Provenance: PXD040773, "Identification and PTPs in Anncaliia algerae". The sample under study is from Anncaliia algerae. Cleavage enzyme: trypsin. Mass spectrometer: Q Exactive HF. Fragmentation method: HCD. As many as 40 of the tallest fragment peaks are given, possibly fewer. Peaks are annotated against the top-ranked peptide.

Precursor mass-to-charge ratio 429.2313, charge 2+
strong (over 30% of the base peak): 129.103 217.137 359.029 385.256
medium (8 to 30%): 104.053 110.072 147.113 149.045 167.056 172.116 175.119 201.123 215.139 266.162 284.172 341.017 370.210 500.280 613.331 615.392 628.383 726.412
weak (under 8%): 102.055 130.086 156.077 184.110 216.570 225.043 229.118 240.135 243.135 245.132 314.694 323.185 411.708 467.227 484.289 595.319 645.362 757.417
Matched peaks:
102.055 Imm-E
104.053 Imm-M
110.072 Imm-H
129.103 y1-H2O
130.086 y1-NH3
147.113 y1
217.137 a2
245.132 b2
266.162 y2-H2O
284.172 y2
467.227 int. ETVH
484.289 y4
595.319 y5-H2O
613.331 y5
726.412 y6
Likeliest peptide: MIETVHK, probability 98%
Molecular formula: C37H64N10O11S
Share of listed intensity explained: 40%
Bond coverage: 5 of 6
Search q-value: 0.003
Protein match: Ribosomal protein S19e (H312_01083, A0A059F2T8)
Residues: 1-7
Species: Anncaliia algerae
Residues whose order the peaks leave open: T4-V5